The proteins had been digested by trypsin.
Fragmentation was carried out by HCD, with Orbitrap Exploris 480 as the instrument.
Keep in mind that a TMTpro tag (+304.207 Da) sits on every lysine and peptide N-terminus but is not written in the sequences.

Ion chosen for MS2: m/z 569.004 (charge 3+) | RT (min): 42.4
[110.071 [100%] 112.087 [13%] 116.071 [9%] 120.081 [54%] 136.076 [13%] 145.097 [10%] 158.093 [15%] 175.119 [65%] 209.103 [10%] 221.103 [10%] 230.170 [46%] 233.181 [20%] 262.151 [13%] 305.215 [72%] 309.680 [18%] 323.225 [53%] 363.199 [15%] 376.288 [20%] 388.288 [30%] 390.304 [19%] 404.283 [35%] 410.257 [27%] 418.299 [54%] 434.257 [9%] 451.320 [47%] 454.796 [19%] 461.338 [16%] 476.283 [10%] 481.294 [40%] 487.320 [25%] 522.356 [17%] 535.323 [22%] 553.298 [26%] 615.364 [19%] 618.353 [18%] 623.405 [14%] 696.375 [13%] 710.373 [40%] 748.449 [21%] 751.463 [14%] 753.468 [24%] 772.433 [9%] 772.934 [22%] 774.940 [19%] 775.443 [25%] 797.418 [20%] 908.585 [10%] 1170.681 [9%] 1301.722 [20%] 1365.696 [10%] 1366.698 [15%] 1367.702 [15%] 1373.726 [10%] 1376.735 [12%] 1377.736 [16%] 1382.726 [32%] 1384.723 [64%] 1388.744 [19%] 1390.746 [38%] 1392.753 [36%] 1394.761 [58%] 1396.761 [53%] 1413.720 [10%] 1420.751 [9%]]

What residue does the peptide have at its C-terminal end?
Arginine (R)

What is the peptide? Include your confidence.
VMFDKITSR
Probability correct: 0.99

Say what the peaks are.
175.119: y1
262.151: y2
363.199: y3
476.283: y4
908.585: y5
454.796: y5(2+)
1170.681: y7
1301.722: y8
404.283: b1
535.323: b2
797.418: b4
615.364: b5(2+)
158.093: y1-NH3
376.288: a1
112.087: Imm-R-NH3
120.081: Imm-F
305.215: whole tag

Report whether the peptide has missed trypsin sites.
1; cleavage was missed after K5.

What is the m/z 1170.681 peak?
m/z 1170.681 is identified as y7, representing the last 7 residues (FDKITSR), charge 1+.

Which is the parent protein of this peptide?
Ribonucleoside-diphosphate reductase large subunit (RRM1, P23921), residues 13 to 21.

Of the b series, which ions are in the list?
b1, b2, b4 and b5.